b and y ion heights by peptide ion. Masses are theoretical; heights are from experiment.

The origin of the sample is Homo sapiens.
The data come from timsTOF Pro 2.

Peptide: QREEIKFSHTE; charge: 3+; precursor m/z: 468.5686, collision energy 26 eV
285.17 41 b2
374.68 55 y6++
386.17 29 y3
414.21 54 b3
431.23 41 y7++
466.25 32 b7++
473.20 58 y4
509.77 33 b8++
543.25 100 b4
578.30 20 b9++
620.27 19 y5
628.82 35 b10++
638.32 28 y10++
656.34 52 b5
748.36 29 y6
784.43 27 b6
931.50 20 b7

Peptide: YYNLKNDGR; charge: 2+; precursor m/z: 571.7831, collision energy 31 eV
327.13 89 b2
441.18 75 b3
461.21 67 y4
589.31 100 y5
702.39 31 y6
816.43 96 y7
979.50 15 y8

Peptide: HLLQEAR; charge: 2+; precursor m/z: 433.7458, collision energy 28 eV
246.16 19 y2
251.15 25 b2
364.23 12 b3
375.20 31 y3
503.26 31 y4
616.34 69 y5
621.34 16 b5
692.37 17 b6
729.43 100 y6

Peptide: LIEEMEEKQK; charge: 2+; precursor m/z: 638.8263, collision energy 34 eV
356.22 36 b3
485.26 63 b4
616.30 29 b5
661.35 41 y5
745.34 16 b6
792.39 100 y6
874.39 14 b7
921.43 41 y7
1050.48 40 y8

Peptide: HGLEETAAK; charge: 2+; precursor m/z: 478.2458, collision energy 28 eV
195.09 36 b2
308.17 64 b3
390.23 53 y4
437.21 45 b4
519.28 35 y5
566.26 37 b5
648.32 29 y6
667.30 50 b6
738.34 100 b7
761.40 33 y7
809.38 12 b8
818.43 23 y8

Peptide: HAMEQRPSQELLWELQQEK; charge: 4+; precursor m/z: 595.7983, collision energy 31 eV
377.18 18 b6++
404.21 41 y3
469.22 36 b8++
480.74 50 y7++
532.27 38 y4
533.25 45 b9++
597.24 21 b5
597.77 100 b10++
645.36 18 y5
654.31 45 b11++
710.85 36 b12++
753.35 27 b6
774.40 63 y6
803.89 28 b13++
814.42 10 y13++
868.41 36 b14++
960.48 39 y7
1073.56 28 y8
1186.65 10 y9
1194.53 28 b10
1307.62 20 b11

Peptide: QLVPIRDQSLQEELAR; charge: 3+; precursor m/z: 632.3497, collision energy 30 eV
341.22 58 b3
359.24 40 y3
488.28 40 y4
519.29 68 b9++
537.28 44 y9++
617.33 100 y5
672.85 37 y11++
729.39 48 y12++
745.38 13 y6
777.92 35 y13++
827.45 34 y14++
1073.56 15 y9

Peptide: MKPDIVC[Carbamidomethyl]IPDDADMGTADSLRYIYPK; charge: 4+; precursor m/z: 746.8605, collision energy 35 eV
244.17 39 y2
407.23 55 y3
422.71 26 b7++
472.22 41 b4
479.25 53 b8++
520.30 58 y8++
520.31 68 y4
585.31 68 b5
683.38 29 y5
684.37 36 b6
692.37 35 y12++
757.89 62 y13++
815.40 44 y14++
839.48 52 y6
844.41 54 b7
850.92 64 y15++
908.43 59 y16++
957.49 38 b8
965.95 100 y17++
1014.47 69 y18++
1039.59 71 y8
1071.01 59 y19++
1151.03 29 y20++
1151.53 16 b21++
1154.62 7 y9
1169.57 17 b10
1225.66 33 y10
1284.60 8 b11

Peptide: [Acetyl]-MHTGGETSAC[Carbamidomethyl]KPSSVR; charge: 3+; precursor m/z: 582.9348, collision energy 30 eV
274.19 81 y2
412.16 36 b3
448.25 39 y4
545.30 100 y5
546.78 61 y10++
639.81 11 y12++
650.28 50 b12++
655.25 24 b6
668.32 25 y13++
673.40 59 y6
718.84 49 y14++
756.30 40 b7
833.43 31 y7
843.33 30 b8
904.47 38 y8
914.37 26 b9
991.50 65 y9
1074.40 27 b10
1092.55 21 y10
1278.61 17 y12

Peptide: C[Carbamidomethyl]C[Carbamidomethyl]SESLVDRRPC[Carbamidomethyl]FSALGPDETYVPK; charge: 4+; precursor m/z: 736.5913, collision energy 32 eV
244.17 32 y2
343.23 15 y3
474.74 47 y8++
503.25 100 y9++
506.30 20 y4
607.34 22 y5
736.39 35 y6
851.41 25 y7
877.87 27 b14++
913.39 22 b15++
948.47 21 y8
969.93 58 b16++
998.45 55 b17++
1005.49 14 y9
1118.57 17 y10
1219.53 24 b21++
1301.06 20 b22++